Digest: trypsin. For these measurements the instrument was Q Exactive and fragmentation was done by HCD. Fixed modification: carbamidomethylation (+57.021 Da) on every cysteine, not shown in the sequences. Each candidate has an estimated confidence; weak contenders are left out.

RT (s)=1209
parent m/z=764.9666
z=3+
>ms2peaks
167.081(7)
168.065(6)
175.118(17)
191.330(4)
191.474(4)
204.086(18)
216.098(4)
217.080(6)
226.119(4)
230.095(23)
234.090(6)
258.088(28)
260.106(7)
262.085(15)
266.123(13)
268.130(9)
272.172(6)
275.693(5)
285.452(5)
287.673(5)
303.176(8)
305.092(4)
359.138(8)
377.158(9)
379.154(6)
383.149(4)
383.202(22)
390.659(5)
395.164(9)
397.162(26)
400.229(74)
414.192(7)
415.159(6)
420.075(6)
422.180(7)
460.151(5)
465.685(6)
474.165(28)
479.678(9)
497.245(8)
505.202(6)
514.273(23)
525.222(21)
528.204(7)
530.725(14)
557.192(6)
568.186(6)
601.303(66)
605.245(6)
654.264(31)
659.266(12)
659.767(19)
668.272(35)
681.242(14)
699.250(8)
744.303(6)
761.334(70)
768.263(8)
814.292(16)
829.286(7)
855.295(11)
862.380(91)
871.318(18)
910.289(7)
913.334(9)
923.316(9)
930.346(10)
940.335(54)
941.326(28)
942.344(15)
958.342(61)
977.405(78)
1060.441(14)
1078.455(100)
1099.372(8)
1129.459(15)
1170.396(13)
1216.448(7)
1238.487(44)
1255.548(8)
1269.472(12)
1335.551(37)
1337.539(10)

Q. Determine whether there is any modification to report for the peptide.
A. No, nothing to report.

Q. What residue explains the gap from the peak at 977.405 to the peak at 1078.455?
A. Measured gap 101.050 versus residue mass 101.048: a match to threonine (T).

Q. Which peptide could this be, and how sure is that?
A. MQHQECGSPCTDTCSNPQR
Reliability: almost certain
Close rivals: none

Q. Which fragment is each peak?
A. 175.12: y1, 303.18: y2, 400.23: y3, 514.27: y4, 601.30: y5, 761.33: y6, 862.38: y7, 977.41: y8, 1078.46: y9, 1238.49: y10, 1335.55: y11, 668.27: y11²⁺, 260.11: b2, 397.16: b3, 525.22: b4, 654.26: b5, 814.29: b6, 871.32: b7, 958.34: b8, 479.68: b8²⁺, 528.20: b9²⁺, 383.20: y3-NH3, 497.25: y4-NH3, 744.30: y6-NH3, 1060.44: y9-H2O, 530.73: y9-H2O²⁺, 659.27: y11-H2O²⁺, 659.77: y11-NH3²⁺, 379.15: b3-H2O, 940.34: b8-H2O, 941.33: b8-NH3, 930.35: a8, 217.08: internal-TD, 226.12: internal-PQ, 230.10: internal-PC-CO, 234.09: internal-CT-CO, 258.09: internal-PC, 262.09: internal-CT, 266.12: internal-QH, 305.09: internal-CGS, 359.14: internal-PCT, 377.16: internal-HQE-H2O, 395.16: internal-HQE, 474.17: internal-PCTD

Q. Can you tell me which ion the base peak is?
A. The signal at m/z 1078.455 corresponds to y9, namely the last 9 residues (TDTCSNPQR), charge 1+.

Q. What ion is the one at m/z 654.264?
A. The peak at m/z 654.264 is b5: the first 5 residues (MQHQE), charge 1+.

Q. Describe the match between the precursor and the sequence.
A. The calculated m/z equals 764.9665; accordingly, the error equals +0.2 ppm.

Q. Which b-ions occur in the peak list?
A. b2, b3, b4, b5, b6, b7, b8 and b9.